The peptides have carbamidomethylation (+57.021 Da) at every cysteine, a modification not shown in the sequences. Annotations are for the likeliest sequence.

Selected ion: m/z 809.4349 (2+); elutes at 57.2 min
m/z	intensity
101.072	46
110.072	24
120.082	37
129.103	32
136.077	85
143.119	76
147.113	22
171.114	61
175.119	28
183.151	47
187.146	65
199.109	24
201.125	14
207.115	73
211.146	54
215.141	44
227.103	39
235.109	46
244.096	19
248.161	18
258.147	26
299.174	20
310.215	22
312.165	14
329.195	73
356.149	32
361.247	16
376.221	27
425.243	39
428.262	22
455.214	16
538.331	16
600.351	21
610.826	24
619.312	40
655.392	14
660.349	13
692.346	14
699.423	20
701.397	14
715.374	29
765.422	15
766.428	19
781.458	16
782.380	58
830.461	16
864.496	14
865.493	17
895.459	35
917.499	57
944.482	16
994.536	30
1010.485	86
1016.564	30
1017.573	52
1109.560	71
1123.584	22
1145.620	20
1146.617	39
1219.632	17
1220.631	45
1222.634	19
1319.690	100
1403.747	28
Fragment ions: 147.11 y1+ +K; 376.22 y3+ +TQ; 619.31 y5+ +NE; 782.38 y6+ +Y; 895.46 y7+ +I; 1010.49 y8+ +D; 1109.56 y9+ +V; 1222.63 y10+ +L; 1319.69 y11+ +P; 660.35 y11++; 171.11 b2+ +GL; 299.17 b3+ +Q; 129.10 y1-H2O+; 258.15 y2-NH3+; 715.37 y12-H2O++; 143.12 a2+; 310.22 PLV internal; 425.24 PLVD internal; 538.33 PLVDI internal; 701.40 PLVDIY internal; 101.07 Imm-Q; 136.08 Imm-Y
Peptide: GLQPLVDIYNETQK, 0.99
PTMs: none; Chemical formula: C72H116N18O24; Matched intensity: 43%; Bonds covered: 10 of 13; Residues the ladder does not order: G1-L2, N10-E11, T12-Q13

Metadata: The protease here was trypsin. Precursors were fragmented using HCD; instrument: Orbitrap Fusion Lumos.